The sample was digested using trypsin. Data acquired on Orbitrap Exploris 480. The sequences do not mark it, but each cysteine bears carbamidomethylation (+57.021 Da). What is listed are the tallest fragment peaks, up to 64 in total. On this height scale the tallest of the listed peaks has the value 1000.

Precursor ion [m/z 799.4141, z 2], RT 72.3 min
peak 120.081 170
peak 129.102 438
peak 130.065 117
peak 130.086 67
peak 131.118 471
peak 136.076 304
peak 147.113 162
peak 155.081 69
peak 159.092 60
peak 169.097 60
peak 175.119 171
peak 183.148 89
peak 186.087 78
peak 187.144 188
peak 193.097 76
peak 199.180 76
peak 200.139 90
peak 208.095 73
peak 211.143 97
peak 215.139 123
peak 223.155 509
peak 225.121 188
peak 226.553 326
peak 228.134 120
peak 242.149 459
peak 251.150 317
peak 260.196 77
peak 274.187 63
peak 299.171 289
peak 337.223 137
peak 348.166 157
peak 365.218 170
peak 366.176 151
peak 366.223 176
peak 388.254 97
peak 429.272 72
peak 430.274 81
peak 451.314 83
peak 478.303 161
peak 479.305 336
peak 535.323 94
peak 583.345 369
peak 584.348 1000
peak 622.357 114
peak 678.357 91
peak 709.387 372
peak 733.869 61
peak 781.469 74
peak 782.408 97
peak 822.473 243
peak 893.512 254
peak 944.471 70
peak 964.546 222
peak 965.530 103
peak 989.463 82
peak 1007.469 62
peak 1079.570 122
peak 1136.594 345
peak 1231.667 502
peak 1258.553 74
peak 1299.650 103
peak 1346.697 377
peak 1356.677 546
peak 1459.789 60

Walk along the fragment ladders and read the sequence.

Since the precursor at m/z 799.4141 has charge 2+, its neutral mass is 1596.814 Da.

Here is the y series, read from the C-terminus and starting from water plus a proton (19.018):
y1 147.113: +128.095 = K
y2 260.196: +113.083 = L/I
y? 388.254: +128.058 = possibly Q, or A + G
y? 535.323: +147.069 = F
y? 622.357: +87.034 = S
y? 709.387: +87.030 = S
y? 822.473: +113.086 = L/I
y? 893.512: +71.039 = A
y? 964.546: +71.034 = A
y? 1079.570: +115.024 = D
y? 1136.594: +57.024 = G
y? 1299.650: +163.056 = Y
y? 1356.677: +57.027 = G
Difference between MH+ and the last y ion: 241.14 = possibly L/I + Q

b ladder as read from the N-terminus, with a proton (1.007) as the base:
b2 242.149: +241.142 = possibly L/I + Q
b3 299.171: +57.022 = G

From these steps alone: (241.142 Da)GYGDAALSSF(128.058 Da)LK. Each L may be isoleucine.

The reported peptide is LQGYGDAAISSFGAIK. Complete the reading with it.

The gap of 241.142 is LQ, calculated 241.143.
The gap of 128.058 is GA, calculated 128.059.
The whole peptide comes to 1596.815 Da, against 1596.814 measured.

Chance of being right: 0.99
Assigned peaks: 120.081 -> imm. F, 129.102 -> y1-H2O, 130.086 -> y1-NH3, 136.076 -> imm. Y, 147.113 -> y1, 225.121 -> b2-NH3, 242.149 -> b2, 260.196 -> y2, 299.171 -> b3, 388.254 -> y4, 535.323 -> y5, 622.357 -> y6, 709.387 -> y7, 733.869 -> y15-H2O++, 822.473 -> y8, 893.512 -> y9, 964.546 -> y10, 1079.570 -> y11, 1136.594 -> y12, 1299.650 -> y13, 1356.677 -> y14